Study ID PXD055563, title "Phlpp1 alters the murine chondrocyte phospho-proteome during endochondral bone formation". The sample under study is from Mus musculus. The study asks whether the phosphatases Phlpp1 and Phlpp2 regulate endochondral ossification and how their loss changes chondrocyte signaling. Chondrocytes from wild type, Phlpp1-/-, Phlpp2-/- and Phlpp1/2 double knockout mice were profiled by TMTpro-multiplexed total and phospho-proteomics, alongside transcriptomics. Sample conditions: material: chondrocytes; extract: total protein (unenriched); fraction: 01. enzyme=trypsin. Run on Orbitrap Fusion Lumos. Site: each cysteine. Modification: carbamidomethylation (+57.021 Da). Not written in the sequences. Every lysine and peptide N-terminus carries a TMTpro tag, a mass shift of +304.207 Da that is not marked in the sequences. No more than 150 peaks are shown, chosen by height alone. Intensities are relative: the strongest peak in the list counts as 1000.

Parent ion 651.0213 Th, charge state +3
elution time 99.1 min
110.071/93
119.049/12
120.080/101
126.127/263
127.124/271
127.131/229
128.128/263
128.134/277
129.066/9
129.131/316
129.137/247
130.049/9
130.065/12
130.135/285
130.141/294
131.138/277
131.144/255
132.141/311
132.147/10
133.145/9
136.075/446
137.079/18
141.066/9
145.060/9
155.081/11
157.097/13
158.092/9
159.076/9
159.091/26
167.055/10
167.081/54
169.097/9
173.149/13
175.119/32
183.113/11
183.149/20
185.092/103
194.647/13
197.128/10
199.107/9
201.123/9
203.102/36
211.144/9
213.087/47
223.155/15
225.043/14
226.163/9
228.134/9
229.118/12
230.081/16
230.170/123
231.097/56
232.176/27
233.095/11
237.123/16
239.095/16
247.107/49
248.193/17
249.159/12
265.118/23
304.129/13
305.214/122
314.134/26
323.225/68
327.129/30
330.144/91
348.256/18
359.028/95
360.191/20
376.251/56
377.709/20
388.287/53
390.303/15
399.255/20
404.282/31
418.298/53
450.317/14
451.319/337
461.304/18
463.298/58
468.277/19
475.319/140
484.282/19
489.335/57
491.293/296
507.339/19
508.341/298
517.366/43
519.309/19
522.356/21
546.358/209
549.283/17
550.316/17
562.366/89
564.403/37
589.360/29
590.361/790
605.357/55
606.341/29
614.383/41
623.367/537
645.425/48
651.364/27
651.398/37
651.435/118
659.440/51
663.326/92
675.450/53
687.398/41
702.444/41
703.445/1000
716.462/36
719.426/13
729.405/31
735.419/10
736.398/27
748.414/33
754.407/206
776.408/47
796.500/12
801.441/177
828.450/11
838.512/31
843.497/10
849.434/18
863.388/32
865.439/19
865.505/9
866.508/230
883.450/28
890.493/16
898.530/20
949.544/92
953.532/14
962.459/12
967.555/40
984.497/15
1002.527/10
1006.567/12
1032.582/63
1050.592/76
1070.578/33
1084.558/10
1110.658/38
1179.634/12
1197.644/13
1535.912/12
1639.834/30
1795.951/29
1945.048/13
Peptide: WVIYTTEMN(+0.98)GK
Posterior probability: 99%
Alternative assignments: none
Chemical formula: C77[13C]14H141N15[15N]4O25S
Error: +0.1 ppm
Bond coverage: 10 of 10
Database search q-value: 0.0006
From protein: NADH dehydrogenase [ubiquinone] 1 alpha subcomplex subunit 12 (Ndufa12, Q7TMF3)
Residues: 61-71
Protein's organism: Mus musculus
Order taken from the database: none
Peaks accounted for:
ion	m/z
tag reporter	126.127
tag reporter	127.124
tag reporter	127.131
tag reporter	128.128
tag reporter	128.134
tag reporter	129.131
tag reporter	129.137
tag reporter	130.135
tag reporter	130.141
tag reporter	131.138
tag reporter	131.144
tag reporter	132.141
tag reporter	132.147
tag reporter	133.145
imm. Y	136.075
imm. Y iso1	137.079
imm. W	159.091
int(TT-18)	185.092
int(TT)	203.102
int(TE-18)	213.087
y1^2	226.163
int(TE)	231.097
int(YT-28)	237.123
int(YT-18)	247.107
int(YT)	265.118
intact tag	305.214
y4^2	377.709
y1	451.319
a1	463.298
b1	491.293
y2	508.341
a2	562.366
b2	590.361
y3-18	605.357
y3-17	606.341
y3	623.367
a3	675.450
b3	703.445
y4-18	736.398
y4	754.407
a4	838.512
y5-18	865.439
b4	866.508
y5	883.450
b5-18	949.544
b5	967.555
y6	984.497
b6-18	1050.592
b7-18	1179.634
b7	1197.644